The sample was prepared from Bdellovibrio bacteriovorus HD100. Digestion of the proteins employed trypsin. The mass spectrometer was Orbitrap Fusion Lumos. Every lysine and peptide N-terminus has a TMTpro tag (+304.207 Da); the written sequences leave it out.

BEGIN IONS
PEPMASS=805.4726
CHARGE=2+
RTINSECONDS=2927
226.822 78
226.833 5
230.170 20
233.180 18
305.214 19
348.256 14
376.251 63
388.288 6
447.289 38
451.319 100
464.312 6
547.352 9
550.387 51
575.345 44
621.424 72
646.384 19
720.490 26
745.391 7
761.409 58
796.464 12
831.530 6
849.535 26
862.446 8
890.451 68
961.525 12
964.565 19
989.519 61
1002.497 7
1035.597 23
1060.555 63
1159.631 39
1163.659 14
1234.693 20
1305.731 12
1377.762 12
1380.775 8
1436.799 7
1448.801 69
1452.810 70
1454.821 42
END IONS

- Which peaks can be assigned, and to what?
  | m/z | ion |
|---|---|
| 451.319 | y1 +K |
| 550.387 | y2 +V |
| 621.424 | y3 +A |
| 720.490 | y4 +V |
| 849.535 | y5 +E |
| 964.565 | y6 +D |
| 1035.597 | y7 +A |
| 1163.659 | y8 +Q |
| 1234.693 | y9 +A |
| 376.251 | b1 +A |
| 447.289 | b2 +A |
| 575.345 | b3 +Q |
| 646.384 | b4 +A |
| 761.409 | b5 +D |
| 890.451 | b6 +E |
| 989.519 | b7 +V |
| 1060.555 | b8 +A |
| 1159.631 | b9 +V |
| 831.530 | y5-18 |
| 348.256 | a1 |
| 547.352 | a3 |
| 961.525 | a7 |
| 796.464 | p-18^2 |
| 305.214 | whole tag |

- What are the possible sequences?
  AAQADEVAVK
Confidence in the match: 99%

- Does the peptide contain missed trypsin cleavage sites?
  Missed cleavages: none.

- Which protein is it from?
  NAD-dependent malic enzyme (maeA, Q6MJE4), residues 529 to 538.

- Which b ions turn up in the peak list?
  b1, b2, b3, b4, b5, b6, b7, b8 and b9.